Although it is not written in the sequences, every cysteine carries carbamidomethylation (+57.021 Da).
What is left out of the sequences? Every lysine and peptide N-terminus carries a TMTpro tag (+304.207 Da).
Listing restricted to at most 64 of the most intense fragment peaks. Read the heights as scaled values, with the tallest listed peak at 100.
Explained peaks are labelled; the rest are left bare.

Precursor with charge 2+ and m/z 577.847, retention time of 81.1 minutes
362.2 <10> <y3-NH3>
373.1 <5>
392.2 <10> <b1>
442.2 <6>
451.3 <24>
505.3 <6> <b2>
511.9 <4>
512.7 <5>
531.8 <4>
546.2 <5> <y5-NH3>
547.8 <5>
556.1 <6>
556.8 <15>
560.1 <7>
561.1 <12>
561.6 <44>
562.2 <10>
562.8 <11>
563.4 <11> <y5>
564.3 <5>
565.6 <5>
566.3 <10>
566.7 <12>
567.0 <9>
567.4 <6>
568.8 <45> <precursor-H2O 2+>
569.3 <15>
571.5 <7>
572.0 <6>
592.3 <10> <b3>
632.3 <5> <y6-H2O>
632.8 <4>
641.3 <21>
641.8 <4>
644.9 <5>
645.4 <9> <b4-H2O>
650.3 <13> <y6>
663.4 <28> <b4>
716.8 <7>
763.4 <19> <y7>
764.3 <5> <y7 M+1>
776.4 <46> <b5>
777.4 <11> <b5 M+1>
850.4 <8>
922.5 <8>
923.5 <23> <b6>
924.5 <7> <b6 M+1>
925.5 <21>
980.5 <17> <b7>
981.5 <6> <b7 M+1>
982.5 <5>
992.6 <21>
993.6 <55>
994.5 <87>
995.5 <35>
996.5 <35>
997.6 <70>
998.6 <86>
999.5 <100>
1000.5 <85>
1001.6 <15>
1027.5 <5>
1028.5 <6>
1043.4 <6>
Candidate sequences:
- SLSALFGR	99%
Mods: only the fixed ones | Formula: C46[13C]7H88N12[15N]2O14 | Backbone bonds with an ion: 7 of 7 | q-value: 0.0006 | Protein: Beta-1,4-galactosyltransferase (B4GALT3, F6WU79) | Organism: Macaca mulatta | Measured neutral mass: 1153.679 Da | Order not shown by the fragments: none

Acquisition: The sample under study is from Macaca mulatta. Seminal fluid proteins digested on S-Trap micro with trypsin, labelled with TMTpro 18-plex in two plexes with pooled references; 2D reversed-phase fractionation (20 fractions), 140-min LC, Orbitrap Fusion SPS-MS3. Recorded for this sample: run type: fraction series; material: seminal fluid; mixed conditions: pre-THC, moderate THC, heavy THC and post-discontinuation samples plus pooled reference. For digestion, trypsin was used. Instrument of acquisition: Orbitrap Fusion. Fragment m/z values are accurate only to about 0.5.